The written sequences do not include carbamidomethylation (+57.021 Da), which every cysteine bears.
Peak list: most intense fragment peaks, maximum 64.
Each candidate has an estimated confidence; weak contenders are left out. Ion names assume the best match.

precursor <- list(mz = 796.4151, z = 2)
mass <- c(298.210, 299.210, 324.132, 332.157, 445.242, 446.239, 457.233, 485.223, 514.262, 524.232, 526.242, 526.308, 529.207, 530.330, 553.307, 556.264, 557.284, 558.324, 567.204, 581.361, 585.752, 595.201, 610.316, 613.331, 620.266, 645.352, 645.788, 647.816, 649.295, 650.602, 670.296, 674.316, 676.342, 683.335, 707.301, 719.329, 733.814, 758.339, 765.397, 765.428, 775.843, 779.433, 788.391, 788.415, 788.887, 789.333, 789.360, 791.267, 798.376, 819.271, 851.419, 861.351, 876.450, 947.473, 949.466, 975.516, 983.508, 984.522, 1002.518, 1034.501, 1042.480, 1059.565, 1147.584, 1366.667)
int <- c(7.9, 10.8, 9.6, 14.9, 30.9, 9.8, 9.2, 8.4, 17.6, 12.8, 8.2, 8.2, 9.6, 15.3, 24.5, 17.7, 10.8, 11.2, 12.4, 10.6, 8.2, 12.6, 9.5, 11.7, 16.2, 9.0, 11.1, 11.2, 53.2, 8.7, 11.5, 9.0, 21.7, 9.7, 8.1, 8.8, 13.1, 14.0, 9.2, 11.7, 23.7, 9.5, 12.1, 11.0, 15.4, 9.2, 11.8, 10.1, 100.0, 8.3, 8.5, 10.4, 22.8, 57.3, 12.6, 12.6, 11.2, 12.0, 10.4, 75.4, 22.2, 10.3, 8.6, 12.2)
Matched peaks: 947.47 y8, 1034.50 y9, 1147.58 y10, 647.82 y11++, 683.34 y12++, 298.21 b3, 445.24 b4, 558.32 b5, 645.35 b6, 674.32 y12-H2O++, 581.36 b6-CH4SO, 530.33 a5, 332.16 internal IAM[Oxidation]
Ranking:
#1 IIAM[Oxidation]LSPDEQALFK (90%)
PTMs: oxidation on M4
Monoisotopic mass: 1590.8327 Da
Backbone bonds with an ion: 5 of 13
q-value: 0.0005
Order not fixed by the main ion series: P7-K14

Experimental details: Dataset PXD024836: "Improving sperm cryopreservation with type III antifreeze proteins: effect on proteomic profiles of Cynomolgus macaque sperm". Recorded for this sample: organism: Macaca fascicularis; material: sperm. The peptides come from proteins digested with trypsin. The instrument used was timsTOF Pro.